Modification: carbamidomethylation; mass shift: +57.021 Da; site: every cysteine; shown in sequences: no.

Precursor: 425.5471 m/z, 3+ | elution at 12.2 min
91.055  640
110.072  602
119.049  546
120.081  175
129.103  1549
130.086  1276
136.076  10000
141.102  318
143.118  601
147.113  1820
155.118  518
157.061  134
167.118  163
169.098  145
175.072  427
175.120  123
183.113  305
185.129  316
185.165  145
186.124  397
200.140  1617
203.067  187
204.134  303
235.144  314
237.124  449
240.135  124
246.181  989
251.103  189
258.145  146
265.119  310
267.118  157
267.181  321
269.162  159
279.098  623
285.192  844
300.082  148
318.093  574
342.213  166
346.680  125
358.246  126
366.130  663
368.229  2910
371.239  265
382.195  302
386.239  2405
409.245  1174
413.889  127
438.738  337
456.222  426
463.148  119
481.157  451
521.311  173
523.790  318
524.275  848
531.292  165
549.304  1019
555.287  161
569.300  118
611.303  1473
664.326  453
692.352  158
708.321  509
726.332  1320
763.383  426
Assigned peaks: 147.11 -> y1 | 246.18 -> y2 | 409.25 -> y3 | 524.28 -> y4 | 611.30 -> y5 | 726.33 -> y6 | 186.12 -> b2 | 285.19 -> b3 | 386.24 -> b4 | 549.30 -> b5 | 664.33 -> b6 | 129.10 -> y1-H2O | 130.09 -> y1-NH3 | 708.32 -> y6-H2O | 169.10 -> b2-NH3 | 267.18 -> b3-H2O | 368.23 -> b4-H2O | 531.29 -> b5-H2O | 358.25 -> a4 | 521.31 -> a5 | 175.07 -> internal-DS-CO | 203.07 -> internal-DS | 237.12 -> internal-TY-CO | 240.14 -> internal-GVT-H2O | 251.10 -> internal-YD-CO | 258.15 -> internal-GVT | 265.12 -> internal-TY | 279.10 -> internal-YD | 300.08 -> internal-DSD-H2O | 318.09 -> internal-DSD | 366.13 -> internal-YDS | 481.16 -> internal-YDSD | 136.08 -> immonium Y
ID: KGVTYDSDYVK (99%)
Calculated mass: 1273.6190 Da
Intensity explained: 77%
Cleavages seen: 9 of 10
Precursor neutral mass: 1273.619 Da

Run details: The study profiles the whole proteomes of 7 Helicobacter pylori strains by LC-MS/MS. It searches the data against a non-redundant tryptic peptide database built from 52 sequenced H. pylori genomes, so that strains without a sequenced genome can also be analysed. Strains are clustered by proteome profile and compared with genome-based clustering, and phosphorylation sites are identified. Sample conditions: organism: Helicobacter pylori. enzyme=trypsin.